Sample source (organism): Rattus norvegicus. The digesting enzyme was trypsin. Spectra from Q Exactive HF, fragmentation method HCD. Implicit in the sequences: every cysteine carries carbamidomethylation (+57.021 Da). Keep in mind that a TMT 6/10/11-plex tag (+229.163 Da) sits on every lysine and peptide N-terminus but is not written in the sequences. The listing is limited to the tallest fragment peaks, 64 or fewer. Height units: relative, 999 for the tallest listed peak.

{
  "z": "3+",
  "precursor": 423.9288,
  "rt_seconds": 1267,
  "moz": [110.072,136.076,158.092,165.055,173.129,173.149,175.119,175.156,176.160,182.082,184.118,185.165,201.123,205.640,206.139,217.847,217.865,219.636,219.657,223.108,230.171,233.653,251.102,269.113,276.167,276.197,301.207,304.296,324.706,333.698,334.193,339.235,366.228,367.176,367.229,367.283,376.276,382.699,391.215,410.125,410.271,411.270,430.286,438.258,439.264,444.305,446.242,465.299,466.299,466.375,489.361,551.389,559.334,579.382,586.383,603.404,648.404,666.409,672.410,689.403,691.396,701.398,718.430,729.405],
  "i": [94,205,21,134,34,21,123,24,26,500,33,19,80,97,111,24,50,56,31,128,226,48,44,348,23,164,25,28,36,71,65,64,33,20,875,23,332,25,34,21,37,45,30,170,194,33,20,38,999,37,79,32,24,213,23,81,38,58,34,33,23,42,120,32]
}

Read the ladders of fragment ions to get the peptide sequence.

For precursor m/z 423.9288 and charge 3+: neutral mass 1268.765 Da.

Take water plus a proton (19.018) as the start and read the y series from the C-terminus:
y1 376.276: +357.258 = K(+229.16)
y2 489.361: +113.085 = L/I
y3 603.404: +114.043 = N
Last y -> MH+ (whole peptide): 666.37 = a stretch that the mass alone does not identify

Take a proton (1.007) as the start and read the b series from the N-terminus:
b1 367.229: +366.222 = H with the terminal +229.16
b2 466.299: +99.070 = V

b 466.299 plus y 603.404 differs from the neutral mass plus two protons by 201.08 = a gap, perhaps N + S

From these steps alone: HV[gap 201.08]NLK. Read L as L or I.

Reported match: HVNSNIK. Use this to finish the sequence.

- NS: calculated 201.075, observed 201.08
The whole peptide comes to 1268.761 Da, against 1268.765 measured.

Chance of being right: 95%
Annotated peaks:
ion	m/z
y(1)	376.276
y(2)	489.361
y(3)	603.404
b(1)	367.229
b(1)^2	184.118
b(2)	466.299
b(2)^2	233.653
b(4)^2	334.193
b(5)^2	391.215
y(3)-NH3	586.383
b(5)-NH3^2	382.699
a(1)	339.235
imm. H	110.072
intact tag	230.171